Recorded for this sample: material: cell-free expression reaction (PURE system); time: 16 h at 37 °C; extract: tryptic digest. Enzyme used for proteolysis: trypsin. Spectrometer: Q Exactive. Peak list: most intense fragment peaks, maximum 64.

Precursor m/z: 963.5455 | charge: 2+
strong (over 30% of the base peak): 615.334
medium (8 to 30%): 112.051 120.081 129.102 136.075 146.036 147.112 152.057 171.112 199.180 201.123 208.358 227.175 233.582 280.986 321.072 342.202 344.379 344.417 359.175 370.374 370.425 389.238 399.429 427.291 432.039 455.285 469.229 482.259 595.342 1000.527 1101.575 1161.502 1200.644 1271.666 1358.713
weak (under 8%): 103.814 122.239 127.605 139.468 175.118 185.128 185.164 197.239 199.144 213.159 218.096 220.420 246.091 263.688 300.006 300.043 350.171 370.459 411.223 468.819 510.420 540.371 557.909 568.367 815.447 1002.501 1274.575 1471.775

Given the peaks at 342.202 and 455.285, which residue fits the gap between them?
A gap of 113.083 fits leucine or isoleucine (L/I), residue mass 113.084.

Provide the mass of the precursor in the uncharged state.
The value is 1925.076 Da, the product of (m/z − 1.00728) and 2.

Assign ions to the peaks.
y1-H2O 129.102 | y1 147.112 | internal-AV 171.112 | a2 199.180 | internal-LS 201.123 | b2 227.175 | b3 342.202 | y3 389.238 | a4 427.291 | b4 455.285 | internal-PELE 469.229 | a5 540.371 | b5 568.367 | y5 615.334 | y7 815.447 | y9 1000.527 | y10 1101.575 | y11 1200.644 | y13 1358.713

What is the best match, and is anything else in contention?
LLDILSAVTGQSIPELEK (almost certain, 99%)

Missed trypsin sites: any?
None were missed.

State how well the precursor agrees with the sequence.
The calculated value is m/z 963.5433, and the resulting error is +2.3 ppm.

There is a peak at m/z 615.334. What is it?
It is y5 at m/z 615.334: the last 5 residues (PELEK), charge 1+.

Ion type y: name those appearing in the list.
y1, y3, y5, y7, y9, y10, y11 and y13.